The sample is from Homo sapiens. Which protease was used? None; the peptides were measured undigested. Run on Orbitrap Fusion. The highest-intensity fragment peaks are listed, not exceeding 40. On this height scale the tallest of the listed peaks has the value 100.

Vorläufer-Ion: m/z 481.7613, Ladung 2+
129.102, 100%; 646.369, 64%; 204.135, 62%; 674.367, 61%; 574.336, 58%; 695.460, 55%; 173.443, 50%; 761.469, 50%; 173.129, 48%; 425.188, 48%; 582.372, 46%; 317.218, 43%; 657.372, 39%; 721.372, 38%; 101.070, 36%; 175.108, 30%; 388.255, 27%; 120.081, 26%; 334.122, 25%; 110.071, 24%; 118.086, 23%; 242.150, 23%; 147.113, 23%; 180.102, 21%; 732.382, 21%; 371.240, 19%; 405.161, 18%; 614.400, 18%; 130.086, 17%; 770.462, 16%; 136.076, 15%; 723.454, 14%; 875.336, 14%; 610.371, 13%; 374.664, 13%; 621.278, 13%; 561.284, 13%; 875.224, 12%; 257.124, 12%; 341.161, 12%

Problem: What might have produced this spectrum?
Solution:
1. GALM(ox)WALGK 99%

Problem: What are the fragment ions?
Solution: a2 = 101.070; y1-H2O = 129.102; y1-NH3 = 130.086; y1 = 147.113; y2 = 204.135; b3 = 242.150; y3 = 317.218; y4 = 388.255; int. M(ox)WA = 405.161; y5 = 574.336; y6-CH4SO = 657.372; y6 = 721.372; y7-CH4SO = 770.462

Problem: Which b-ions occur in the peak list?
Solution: b3.

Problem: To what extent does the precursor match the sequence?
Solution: The m/z calculates to 481.7600, so the error is +2.6 ppm.

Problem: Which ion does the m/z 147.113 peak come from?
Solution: m/z 147.113, ion y1, the last residue (K), charge 1+.

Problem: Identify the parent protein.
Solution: EH domain-containing protein 2 (EHD2, Q9NZN4), residues 234 to 242.